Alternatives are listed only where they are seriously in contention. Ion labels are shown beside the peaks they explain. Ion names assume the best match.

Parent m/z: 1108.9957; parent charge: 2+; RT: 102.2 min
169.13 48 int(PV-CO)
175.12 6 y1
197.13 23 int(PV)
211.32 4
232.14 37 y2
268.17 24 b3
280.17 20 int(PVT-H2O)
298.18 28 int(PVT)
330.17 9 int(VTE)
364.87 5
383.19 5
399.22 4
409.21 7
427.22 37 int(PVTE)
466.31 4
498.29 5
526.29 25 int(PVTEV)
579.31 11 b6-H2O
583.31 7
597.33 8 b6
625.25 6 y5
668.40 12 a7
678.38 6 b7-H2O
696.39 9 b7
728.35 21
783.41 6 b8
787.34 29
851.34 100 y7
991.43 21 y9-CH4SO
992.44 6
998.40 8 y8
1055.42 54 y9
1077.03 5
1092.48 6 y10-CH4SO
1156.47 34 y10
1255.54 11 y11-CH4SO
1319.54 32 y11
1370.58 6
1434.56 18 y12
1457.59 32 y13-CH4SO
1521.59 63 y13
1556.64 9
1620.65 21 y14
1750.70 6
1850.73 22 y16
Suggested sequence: GLPVTEVSDYTGFPEM[Oxidation]MDGR
Assignment confidence: 50%
Other contenders: GLPVTEVSDYTGFPEMM[Oxidation]DGR - 50%
Protein's organism: Escherichia coli
Neutral mass: 2215.977 Da

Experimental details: Taxon: Escherichia coli. Conditions of this sample: strain: K-12; material: cell pellet; medium: M9 minimal medium with glucose. Proteins were subjected to digestion with trypsin. Run on Q Exactive Plus, fragmented with HCD.